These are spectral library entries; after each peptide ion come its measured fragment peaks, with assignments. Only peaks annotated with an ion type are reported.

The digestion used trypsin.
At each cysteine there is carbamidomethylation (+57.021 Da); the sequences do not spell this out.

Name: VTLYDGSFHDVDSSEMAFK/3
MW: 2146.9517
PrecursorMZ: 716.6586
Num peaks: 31
104.05 10 immonium M
110.07 19 immonium H
120.08 47 immonium F
129.10 29 y1-H2O
130.09 25 y1-NH3
136.08 52 immonium Y
147.11 44 y1
173.13 100 a2
183.11 55 y3 2+
187.14 51 TL-CO internal
201.12 71 b2
215.14 17 TL internal
253.09 10 HD internal
294.18 57 y2
296.20 51 b3-H2O
365.22 38 y3
496.26 24 y4
633.28 42 y11 2+
706.81 12 y12 2+
750.33 10 y13 2+
778.84 55 y14 2+
799.36 33 y7
836.35 55 y15 2+
914.39 38 y8
917.88 77 y16 2+
974.42 45 y17 2+
974.92 60 y17 2+ isotope
1013.46 30 y9
1024.95 19 y18 2+
1128.49 52 y10
1265.54 36 y11
Confidence: 0.99

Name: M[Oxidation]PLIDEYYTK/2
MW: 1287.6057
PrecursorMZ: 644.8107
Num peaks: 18
129.10 45 y1-H2O
130.09 23 y1-NH3
136.08 100 immonium Y
147.11 37 y1
181.10 24 b2-CH4SO
245.09 21 b2
248.16 32 y2
294.18 16 b3-CH4SO
358.18 22 b3
411.22 19 y3
571.29 15 y9 2+
574.28 16 y4
612.81 40 precursor-CH4SO 2+
703.32 14 y5
818.35 41 y6
931.44 43 y7
1044.53 24 y8
1141.57 15 y9
Confidence: 0.99

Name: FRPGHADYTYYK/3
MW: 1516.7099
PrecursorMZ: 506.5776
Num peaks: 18
110.07 23 immonium H
120.08 13 immonium F
129.10 52 y1-H2O
130.09 25 y1-NH3
136.08 100 immonium Y
147.11 33 y1
287.15 13 b2-NH3
298.16 20 b5 2+
304.18 9 b2
310.18 22 y2
391.19 31 b7 2+
458.25 8 b4
472.72 11 b8 2+
514.24 25 b9-H2O 2+
523.25 8 b9 2+
595.31 8 b5
781.38 7 b7
852.38 6 y6
Confidence: 0.99

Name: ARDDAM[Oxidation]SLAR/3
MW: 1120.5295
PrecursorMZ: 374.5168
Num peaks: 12
158.09 9 y1-NH3
175.12 56 y1
211.12 14 b2-NH3
229.13 20 y2-NH3
246.16 75 y2
343.17 12 b3
353.18 15 precursor-CH4SO 3+
359.24 37 y3
428.26 9 y4-H2O
446.27 91 y4
458.20 98 b4
529.24 100 b5
Confidence: 0.99

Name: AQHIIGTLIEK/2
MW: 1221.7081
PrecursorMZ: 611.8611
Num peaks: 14
110.07 91 immonium H
129.10 85 y1-H2O
130.09 39 y1-NH3
147.11 76 y1
258.14 37 y2-H2O
276.15 35 y2
319.15 30 b3-H2O
337.16 98 b3
450.24 27 b4
512.31 80 y9 2+
660.39 29 y6
773.47 100 y7
886.56 54 y8
1023.62 29 y9
Confidence: 0.99

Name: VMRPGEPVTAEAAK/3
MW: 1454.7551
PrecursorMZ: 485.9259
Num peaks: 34
129.10 13 y1-H2O
130.09 7 y1-NH3
145.10 5 y3 2+
147.11 14 y1
169.13 22 PV-CO internal
173.09 8 TA internal
197.13 8 PV internal
201.09 5 AE internal
203.12 15 a2
218.15 13 y2
272.12 6 AEA internal
284.12 7 PGE internal
289.19 18 y3
302.13 7 TAE internal
335.67 11 b6 2+
373.17 10 TAEA internal
384.20 16 b7 2+
387.22 11 b3
393.72 8 y8 2+
418.23 13 y4
440.23 6 RPGE internal
489.27 19 y5
541.29 9 b5
590.31 79 y6
613.33 5 y12 2+
642.34 22 a6
669.85 5 y13-H2O 2+
670.33 100 b6
678.85 15 y13 2+
689.38 15 y7
767.38 7 b7
786.44 11 y8
838.46 8 a8
866.45 5 b8
Confidence: 0.99